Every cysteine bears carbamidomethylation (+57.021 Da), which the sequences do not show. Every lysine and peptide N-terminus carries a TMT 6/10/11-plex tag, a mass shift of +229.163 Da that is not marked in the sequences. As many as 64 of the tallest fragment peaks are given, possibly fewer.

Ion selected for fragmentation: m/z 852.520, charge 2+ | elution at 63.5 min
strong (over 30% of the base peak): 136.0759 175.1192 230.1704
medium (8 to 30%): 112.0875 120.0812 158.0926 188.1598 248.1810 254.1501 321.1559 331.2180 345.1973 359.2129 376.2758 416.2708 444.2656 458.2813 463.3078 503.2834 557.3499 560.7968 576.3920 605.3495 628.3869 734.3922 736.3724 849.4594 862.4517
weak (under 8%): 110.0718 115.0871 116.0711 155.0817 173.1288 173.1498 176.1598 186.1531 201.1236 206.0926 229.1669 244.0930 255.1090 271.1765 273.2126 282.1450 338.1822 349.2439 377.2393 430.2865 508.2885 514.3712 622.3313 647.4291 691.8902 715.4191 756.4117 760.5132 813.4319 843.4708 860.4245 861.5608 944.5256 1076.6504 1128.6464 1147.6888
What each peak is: 376.2758 [y1 +K] | 463.3078 [y2 +S] | 576.3920 [y3 +L] | 647.4291 [y4 +A] | 760.5132 [y5 +L] | 861.5608 [y6 +T] | 1076.6504 [y8 +SQ] | 1147.6888 [y9 +A] | 345.1973 [b1 +D] | 444.2656 [b2 +V] | 557.3499 [b3 +L] | 628.3869 [b4 +A] | 715.4191 [b5 +S] | 843.4708 [b6 +Q] | 944.5256 [b7 +T] | 1128.6464 [b9 +LA] | 416.2708 [a2] | 230.1704 [tag ion]
Leading candidate: DVLASQTLALSK, confident, 99%
PTMs: only the fixed ones
Molecular formula: C70[13C]8H136N16[15N]2O23
Bonds covered: 11 of 11
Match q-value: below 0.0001
Source protein: 3-isopropylmalate dehydratase large subunit (leuC, Q31LZ1)
Location: 152-163
Protein's organism: Synechococcus elongatus
Neutral mass: 1703.025 Da
Order not fixed by the main ion series: none

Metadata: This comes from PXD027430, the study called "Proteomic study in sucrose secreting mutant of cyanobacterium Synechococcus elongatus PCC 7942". This sample is of Synechococcus elongatus PCC 7942 = FACHB-805 origin. Sample details: strain: PCC 7942. Proteolysis: trypsin. MS instrument: Q Exactive HF.